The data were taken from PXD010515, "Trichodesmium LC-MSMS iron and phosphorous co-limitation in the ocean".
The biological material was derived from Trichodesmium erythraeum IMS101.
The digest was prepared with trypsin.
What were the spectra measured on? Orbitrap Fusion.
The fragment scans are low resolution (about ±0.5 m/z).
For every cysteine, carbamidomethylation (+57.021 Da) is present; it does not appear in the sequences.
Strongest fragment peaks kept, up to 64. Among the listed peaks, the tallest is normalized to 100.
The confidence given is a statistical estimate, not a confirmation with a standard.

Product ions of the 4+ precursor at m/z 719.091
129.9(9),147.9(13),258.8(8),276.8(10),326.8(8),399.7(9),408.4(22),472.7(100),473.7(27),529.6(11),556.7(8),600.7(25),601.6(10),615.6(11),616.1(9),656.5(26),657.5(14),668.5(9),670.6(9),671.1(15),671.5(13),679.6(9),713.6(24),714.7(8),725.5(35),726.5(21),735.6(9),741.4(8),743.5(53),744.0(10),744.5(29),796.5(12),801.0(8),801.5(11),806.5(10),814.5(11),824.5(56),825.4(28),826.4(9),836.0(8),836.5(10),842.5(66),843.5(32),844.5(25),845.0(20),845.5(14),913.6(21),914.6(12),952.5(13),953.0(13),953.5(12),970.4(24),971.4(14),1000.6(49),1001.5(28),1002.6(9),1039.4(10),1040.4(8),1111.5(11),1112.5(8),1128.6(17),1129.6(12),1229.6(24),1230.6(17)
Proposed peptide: SSQSHESVQSESNEQTQSAELKPVEK
Certainty: confident, 99%
Modified residues: none
Intensity explained: 60%
Bond coverage: 12 of 25
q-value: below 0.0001
Protein: Translation initiation factor IF-2 (infB, Q10XM3)
Ion assignments: 472.7 [y4], 473.7 [y4 isotope], 529.6 [b10++], 615.6 [y11++], 656.5 [b6], 657.5 [b6 isotope], 679.6 [y12++], 713.6 [y6], 714.7 [y6 isotope], 725.5 [b7-H2O], 726.5 [b7-H2O isotope], 743.5 [b7], 744.0 [y13++], 801.0 [y14++], 824.5 [b8-H2O or y7-H2O], 842.5 [y7 or b8], 913.6 [y8], 914.6 [y8 isotope], 952.5 [b9-H2O or y17++], 970.4 [b9], 971.4 [b9 isotope], 1000.6 [y9], 1001.5 [y9 isotope], 1039.4 [b10-H2O], 1040.4 [b10-H2O isotope], 1128.6 [y10 or b21-H2O++], 1229.6 [y11], 1230.6 [y11 isotope]